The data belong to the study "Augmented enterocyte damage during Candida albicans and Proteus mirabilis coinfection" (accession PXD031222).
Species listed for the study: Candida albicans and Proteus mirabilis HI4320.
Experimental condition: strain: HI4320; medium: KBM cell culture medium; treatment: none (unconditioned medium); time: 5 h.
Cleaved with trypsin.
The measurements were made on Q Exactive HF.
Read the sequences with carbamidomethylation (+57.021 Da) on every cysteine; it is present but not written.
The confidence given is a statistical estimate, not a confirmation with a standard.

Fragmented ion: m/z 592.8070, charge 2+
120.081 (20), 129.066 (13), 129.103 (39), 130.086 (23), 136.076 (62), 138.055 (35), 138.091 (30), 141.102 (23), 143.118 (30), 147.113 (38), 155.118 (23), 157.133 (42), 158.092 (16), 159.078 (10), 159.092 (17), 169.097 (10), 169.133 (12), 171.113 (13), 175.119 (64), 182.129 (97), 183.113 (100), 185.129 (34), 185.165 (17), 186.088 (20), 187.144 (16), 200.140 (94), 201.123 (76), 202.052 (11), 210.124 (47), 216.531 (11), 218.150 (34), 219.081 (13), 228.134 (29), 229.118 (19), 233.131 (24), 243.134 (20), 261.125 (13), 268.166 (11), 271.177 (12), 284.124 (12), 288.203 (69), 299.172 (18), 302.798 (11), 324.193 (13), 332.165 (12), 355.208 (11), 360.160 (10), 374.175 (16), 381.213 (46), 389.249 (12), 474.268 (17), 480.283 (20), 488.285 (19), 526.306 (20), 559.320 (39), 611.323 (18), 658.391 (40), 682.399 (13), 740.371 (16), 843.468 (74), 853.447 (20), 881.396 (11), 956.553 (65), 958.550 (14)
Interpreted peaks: 147.113 = y1 +K, 218.150 = y2 +A, 381.213 = y3 +Y, 480.283 = y4 +V, 611.323 = y5 +M, 740.371 = y6 +E, 853.447 = y7 +L, 185.129 = b2 +IA, 332.165 = b3 +M(+15.99), 129.103 = y1-H2O, 130.086 = y1-NH3, 200.140 = y2-H2O, 201.123 = y2-NH3, 268.166 = b3-CH4SO, 157.133 = a2, 360.160 = int(EMV), 374.175 = int(LEM), 136.076 = immonium Y
Putative peptide: IAM(+15.99)LEMVYAK, probability 99%
Mods: oxidation on M3; Formula: C53H89N11O15S2; Calculated mass: 1183.5981 Da; Error: +1.1 ppm; Explained intensity: 33%; Bond coverage: 8 of 9; Neutral mass: 1183.599 Da; Order not shown by the fragments: I1-A2